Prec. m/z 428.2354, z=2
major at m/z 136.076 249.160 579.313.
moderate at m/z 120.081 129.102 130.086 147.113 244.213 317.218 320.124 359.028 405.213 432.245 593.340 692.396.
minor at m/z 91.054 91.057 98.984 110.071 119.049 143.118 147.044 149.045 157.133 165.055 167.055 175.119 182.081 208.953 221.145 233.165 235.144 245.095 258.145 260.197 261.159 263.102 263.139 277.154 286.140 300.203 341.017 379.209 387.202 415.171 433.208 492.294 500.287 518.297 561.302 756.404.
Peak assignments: 136.076 = immonium Y | 249.160 = a2 | 579.313 = y5 | 317.218 = y3 | 320.124 = FDG internal | 692.396 = y6 | 147.113 = y1 | 120.081 = immonium F | 129.102 = y1-H2O | 432.245 = y4 | 130.086 = y1-NH3 | 433.208 = IFDG internal | 277.154 = b2 | 260.197 = y2 | 263.102 = FD internal | 561.302 = y5-H2O | 286.140 = DGI internal | 233.165 = IF-CO internal | 261.159 = IF internal
Best candidate: YIFDGIK (confident)
Mods: none; Formula: C42H62N8O11; Intensity explained: 76%; Backbone bonds with an ion: 6 of 6; Protein: Clathrin-adaptor medium chain, putative (EHI_099240, A0A8U0WPK8); Neutral mass: 854.456 Da; Order taken from the database: none

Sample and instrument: Sample source (organism): Entamoeba histolytica HM-1:IMSS. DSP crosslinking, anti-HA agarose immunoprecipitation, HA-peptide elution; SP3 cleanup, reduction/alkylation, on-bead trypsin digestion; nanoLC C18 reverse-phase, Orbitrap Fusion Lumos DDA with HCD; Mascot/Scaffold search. Conditions of this sample: strain: HM-1:IMSS; material: trophozoites; genotype: empty vector (pEhEx-HA mock); treatment: DSP crosslinking; medium: BIS medium; extract: anti-HA co-immunoprecipitation eluate. The digestion used trypsin. The measurements were made on Orbitrap Fusion Lumos.